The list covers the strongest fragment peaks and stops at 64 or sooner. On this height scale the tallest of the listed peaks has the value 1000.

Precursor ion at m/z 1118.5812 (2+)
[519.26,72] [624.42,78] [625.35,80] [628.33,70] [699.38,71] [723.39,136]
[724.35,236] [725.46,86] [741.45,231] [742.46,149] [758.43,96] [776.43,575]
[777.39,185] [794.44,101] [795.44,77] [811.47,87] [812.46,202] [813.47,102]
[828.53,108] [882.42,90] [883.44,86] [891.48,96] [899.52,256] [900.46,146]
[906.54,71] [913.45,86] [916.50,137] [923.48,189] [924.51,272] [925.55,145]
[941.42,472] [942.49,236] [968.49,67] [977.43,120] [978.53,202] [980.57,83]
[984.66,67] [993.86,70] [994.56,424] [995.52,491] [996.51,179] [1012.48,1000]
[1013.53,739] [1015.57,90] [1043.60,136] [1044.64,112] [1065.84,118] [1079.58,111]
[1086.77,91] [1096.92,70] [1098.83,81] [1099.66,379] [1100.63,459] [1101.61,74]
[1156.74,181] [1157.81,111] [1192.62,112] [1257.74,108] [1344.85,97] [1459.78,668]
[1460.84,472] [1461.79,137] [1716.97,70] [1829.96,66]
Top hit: AVIERFNNVLTSN(deam)GAEITGTK with an M+1 precursor
How sure: 80%
Neutral mass: 2235.148 Da (M+1 peak)
Identified fragments: 519.26 y5, 699.38 b6-NH3, 758.43 y8-H2O, 776.43 y8, 777.39 y8 M+1, 794.44 b15++, 812.46 b7-H2O, 891.48 y9, 906.54 b17-H2O++, 916.50 a8, 978.53 y10, 994.56 b19++, 1015.57 a9, 1043.60 b9, 1044.64 b9 M+1, 1079.58 y11, 1156.74 b10, 1157.81 b10 M+1, 1192.62 y12, 1257.74 b11, 1344.85 b12, 1459.78 b13, 1460.84 b13 M+1, 1716.97 b16, 1829.96 b17

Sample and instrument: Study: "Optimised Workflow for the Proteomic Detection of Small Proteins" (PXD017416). The biological material was derived from Bacillus subtilis subsp. subtilis str. 168. Experimental condition: strain: 168 trp+; material: cells (intracellular proteins); extract: Lys-C digest; method: LTQ Orbitrap Elite, CID. Ion dissociation was performed by CID. Fragments were measured at unit resolution, so match them within 0.5 m/z.